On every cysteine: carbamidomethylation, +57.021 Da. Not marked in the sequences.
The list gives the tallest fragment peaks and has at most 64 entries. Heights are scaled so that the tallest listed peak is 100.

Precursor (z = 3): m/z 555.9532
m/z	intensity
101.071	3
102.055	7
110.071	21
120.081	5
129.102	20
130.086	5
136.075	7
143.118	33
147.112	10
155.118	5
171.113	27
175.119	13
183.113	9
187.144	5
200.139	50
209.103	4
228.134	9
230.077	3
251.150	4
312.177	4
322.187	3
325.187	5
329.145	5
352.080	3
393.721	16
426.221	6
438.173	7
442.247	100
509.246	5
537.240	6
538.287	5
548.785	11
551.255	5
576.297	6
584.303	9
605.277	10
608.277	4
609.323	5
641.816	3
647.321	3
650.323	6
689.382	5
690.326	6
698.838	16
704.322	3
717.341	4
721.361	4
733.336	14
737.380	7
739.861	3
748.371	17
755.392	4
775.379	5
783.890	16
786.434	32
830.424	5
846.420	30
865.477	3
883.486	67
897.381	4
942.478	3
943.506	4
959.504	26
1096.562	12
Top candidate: unidentified

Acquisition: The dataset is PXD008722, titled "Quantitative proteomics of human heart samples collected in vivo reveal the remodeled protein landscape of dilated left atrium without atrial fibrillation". The sample originates from Homo sapiens. Conditions of this sample: material: right atrium biopsy; clinical group: mitral valve regurgitation; fraction: 4. The proteins underwent trypsin digestion. Acquisition details: instrument Q Exactive, fragmentation HCD.